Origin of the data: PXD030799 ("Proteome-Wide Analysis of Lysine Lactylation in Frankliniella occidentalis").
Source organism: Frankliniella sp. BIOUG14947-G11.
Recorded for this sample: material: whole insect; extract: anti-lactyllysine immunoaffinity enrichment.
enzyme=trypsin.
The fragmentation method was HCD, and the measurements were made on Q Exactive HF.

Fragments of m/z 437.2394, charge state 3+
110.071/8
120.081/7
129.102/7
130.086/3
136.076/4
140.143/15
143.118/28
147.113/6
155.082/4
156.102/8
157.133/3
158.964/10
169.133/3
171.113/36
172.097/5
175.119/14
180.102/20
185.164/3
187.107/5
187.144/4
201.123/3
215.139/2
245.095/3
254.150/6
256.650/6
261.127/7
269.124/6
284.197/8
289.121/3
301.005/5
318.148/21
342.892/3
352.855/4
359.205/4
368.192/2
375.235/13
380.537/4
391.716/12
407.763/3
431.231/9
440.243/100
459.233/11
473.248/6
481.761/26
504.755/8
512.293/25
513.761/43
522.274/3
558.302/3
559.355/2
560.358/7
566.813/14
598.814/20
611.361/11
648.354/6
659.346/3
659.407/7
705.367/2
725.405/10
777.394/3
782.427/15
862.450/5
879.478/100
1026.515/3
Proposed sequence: IGIM(+15.99)PGNVHK(+72.02)R
Estimated confidence: 0.90
Formula: C56H96N18O16S | Intensity explained: 75% | Bond coverage: 10 of 10 | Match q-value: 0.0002 | Precursor neutral mass: 1308.696 Da | Residues whose order the peaks leave open: none
Peaks accounted for: 440.243 = y7++ | 879.478 = y7 | 513.761 = y8++ | 171.113 = b2 | 143.118 = a2 | 481.761 = y8-CH4SO++ | 512.293 = y3 | 318.148 = internal-GIM(+15.99) | 598.814 = y10++ | 782.427 = y6 | 566.813 = y10-CH4SO++ | 175.119 = y1 | 375.235 = y2 | 391.716 = y6++ | 459.233 = b9-H2O++ | 611.361 = y4 | 725.405 = y5 | 431.231 = b4 | 110.071 = H immonium | 284.197 = b3 | 261.127 = internal-IM(+15.99) | 269.124 = internal-PGN | 256.650 = y3++ | 862.450 = y7-NH3 | 155.082 = internal-PG | 380.537 = y9+++ | 245.095 = internal-M(+15.99)P | 1026.515 = y8 | 368.192 = internal-PGNV | 705.367 = internal-PGNVHK(+72.02)